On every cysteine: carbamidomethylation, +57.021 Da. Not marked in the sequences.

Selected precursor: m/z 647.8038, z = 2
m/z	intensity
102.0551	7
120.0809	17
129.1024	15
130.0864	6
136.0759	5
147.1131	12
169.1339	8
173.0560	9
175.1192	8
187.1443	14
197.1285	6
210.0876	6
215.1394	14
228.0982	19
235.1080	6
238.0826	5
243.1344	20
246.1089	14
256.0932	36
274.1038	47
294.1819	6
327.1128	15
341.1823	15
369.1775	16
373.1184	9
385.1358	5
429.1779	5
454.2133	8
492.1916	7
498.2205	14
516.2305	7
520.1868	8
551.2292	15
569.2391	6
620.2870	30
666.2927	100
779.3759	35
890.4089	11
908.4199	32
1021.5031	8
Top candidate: DGTIEIPS[Formyl]CFK (probable)
Mods: formylation on S8 | Formula: C56H87N13O20S | Calculated mass: 1293.5911 Da | Precursor error: +1.5 ppm | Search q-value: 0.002
Annotated peaks: 102.06 Imm-E | 120.08 Imm-F | 129.10 y1-H2O | 130.09 y1-NH3 | 147.11 y1 | 173.06 b2 | 187.14 internal-TI-CO | 197.13 internal-TI-H2O | 215.14 internal-TI | 243.13 internal-IE | 246.11 a3 | 256.09 b3-H2O | 274.10 b3 | 294.18 y2 | 369.18 b4-H2O | 373.12 internal-PS[Formyl]C | 454.21 y3 | 498.22 b5-H2O | 516.23 b5 | 520.19 internal-PS[Formyl]CF | 551.23 y4-H2O | 569.24 y4 | 666.29 y5 | 779.38 y6 | 890.41 y7-H2O | 908.42 y7 | 1021.50 y8

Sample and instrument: Sample from Mus musculus. Recorded for this sample: material: blood plasma. Protease for the digest: trypsin. Precursor fragmentation: HCD.